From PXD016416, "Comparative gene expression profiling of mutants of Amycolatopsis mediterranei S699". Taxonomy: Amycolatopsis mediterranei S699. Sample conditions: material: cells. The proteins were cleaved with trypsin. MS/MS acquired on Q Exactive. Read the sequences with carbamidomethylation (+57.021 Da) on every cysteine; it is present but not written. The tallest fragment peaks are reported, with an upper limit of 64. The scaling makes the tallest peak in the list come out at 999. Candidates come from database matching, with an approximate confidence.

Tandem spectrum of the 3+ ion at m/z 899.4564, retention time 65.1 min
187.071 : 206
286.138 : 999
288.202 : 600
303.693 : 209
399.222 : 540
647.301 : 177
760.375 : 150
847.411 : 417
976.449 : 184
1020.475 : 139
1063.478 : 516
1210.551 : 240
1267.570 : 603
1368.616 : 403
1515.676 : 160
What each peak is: 288.202 [y(2)+ +LR], 647.301 [y(5)+ +EDD], 760.375 [y(6)+ +L], 847.411 [y(7)+ +S], 976.449 [y(8)+ +E], 1063.478 [y(9)+ +S], 1210.551 [y(10)+ +F], 1267.570 [y(11)+ +G], 1368.616 [y(12)+ +T], 1515.676 [y(13)+ +F], 187.071 [b(2)+ +DA], 286.138 [b(3)+ +V], 399.222 [b(4)+ +L]
Candidate: DAVLVNAAAALTAFTGFSESLEDDLR (confidence 0.99)
Calculated monoisotopic mass: 2695.3341 Da
Mass error: +4.9 ppm
Explained intensity: 94%
Bonds covered: 13 of 25
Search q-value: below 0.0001
Protein match: Anthranilate phosphoribosyltransferase (trpD, A0A9R0NU66)
Protein positions: 293-318
Neutral mass: 2695.347 Da
Residues whose order the peaks leave open: D1-A2, V5-A13, E22-D24, L25-R26